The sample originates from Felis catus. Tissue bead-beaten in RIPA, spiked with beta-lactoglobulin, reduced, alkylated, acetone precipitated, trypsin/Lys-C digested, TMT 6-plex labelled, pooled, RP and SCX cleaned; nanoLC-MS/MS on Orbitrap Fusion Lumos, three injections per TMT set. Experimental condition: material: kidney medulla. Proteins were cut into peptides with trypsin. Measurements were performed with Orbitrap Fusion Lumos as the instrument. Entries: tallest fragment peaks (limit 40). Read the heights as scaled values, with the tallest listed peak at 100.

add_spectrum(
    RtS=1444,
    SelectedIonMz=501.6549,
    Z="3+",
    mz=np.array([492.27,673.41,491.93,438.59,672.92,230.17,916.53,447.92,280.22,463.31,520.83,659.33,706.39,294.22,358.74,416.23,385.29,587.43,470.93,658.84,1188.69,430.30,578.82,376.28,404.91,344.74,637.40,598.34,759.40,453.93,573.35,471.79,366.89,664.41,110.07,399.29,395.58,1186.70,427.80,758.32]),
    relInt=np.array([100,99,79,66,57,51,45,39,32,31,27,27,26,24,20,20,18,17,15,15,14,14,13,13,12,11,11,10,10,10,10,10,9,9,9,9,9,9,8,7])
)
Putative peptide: (+229.16)-K(+229.16)PIGADSK(+229.16)
Confidence: almost certain, 99%
Formula: C59[13C]12H122N13[15N]3O18
Calculated monoisotopic mass: 1501.9437 Da
Explained intensity: 25%
Bond coverage: 5 of 7
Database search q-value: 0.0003
Protein's organism: Felis catus
Residues the ladder does not order: P2-I3, A5-D6
Labelled peaks: {"376.28": "y1+", "463.31": "y2+", "706.39": "y5+", "916.53": "y7+", "587.43": "b1+", "294.22": "b1++", "399.29": "b3++", "427.80": "b4++", "520.83": "b6++", "230.17": "whole tag"}